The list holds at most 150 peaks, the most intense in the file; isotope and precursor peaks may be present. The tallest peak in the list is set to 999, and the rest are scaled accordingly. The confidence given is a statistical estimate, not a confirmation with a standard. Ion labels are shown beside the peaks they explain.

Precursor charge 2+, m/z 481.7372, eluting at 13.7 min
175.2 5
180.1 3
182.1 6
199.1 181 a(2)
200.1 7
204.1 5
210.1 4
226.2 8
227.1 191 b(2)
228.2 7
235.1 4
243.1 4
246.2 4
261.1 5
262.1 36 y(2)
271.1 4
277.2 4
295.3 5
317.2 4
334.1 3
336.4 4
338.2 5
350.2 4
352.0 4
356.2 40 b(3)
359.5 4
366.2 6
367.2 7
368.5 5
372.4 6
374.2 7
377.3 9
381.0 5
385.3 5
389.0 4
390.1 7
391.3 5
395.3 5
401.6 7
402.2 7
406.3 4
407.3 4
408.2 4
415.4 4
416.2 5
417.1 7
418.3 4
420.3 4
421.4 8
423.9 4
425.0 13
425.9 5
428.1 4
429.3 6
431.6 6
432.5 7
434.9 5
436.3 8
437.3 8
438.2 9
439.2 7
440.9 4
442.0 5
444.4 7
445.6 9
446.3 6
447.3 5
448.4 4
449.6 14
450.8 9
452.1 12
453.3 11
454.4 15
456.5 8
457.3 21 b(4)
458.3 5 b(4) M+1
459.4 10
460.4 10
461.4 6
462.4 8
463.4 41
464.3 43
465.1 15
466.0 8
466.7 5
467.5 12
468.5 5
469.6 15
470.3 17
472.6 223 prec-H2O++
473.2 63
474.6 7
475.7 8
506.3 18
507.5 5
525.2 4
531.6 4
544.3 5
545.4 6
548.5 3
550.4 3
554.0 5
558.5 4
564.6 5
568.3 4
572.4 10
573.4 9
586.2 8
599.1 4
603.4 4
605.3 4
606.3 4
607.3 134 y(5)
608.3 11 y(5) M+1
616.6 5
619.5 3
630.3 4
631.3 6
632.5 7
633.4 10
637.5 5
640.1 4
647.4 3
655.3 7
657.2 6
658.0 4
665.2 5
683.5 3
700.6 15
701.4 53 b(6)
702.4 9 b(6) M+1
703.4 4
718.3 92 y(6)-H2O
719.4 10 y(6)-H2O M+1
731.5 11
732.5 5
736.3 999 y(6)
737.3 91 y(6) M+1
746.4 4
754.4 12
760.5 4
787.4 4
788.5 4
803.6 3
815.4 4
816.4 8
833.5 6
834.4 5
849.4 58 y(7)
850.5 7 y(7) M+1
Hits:
  IIETEDDK [firm]
Modifications: none
Monoisotopic mass: 961.4604 Da
Mass error: -0.6 ppm
Explained intensity: 69%
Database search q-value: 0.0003
Precursor neutral mass: 961.460 Da

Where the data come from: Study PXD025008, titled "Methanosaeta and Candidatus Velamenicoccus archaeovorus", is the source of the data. Sample details: run type: fraction series; organism: Methanosaeta and Candidatus Velamenicoccus archaeovorus (enrichment culture); material: cells; medium: methanogenic medium with limonene as carbon source; fraction: gel slice 10. Protease for the digest: trypsin. MS instrument: LTQ Orbitrap Velos | fragmentation: CID. MS2 resolution: low (0.5 m/z tolerance).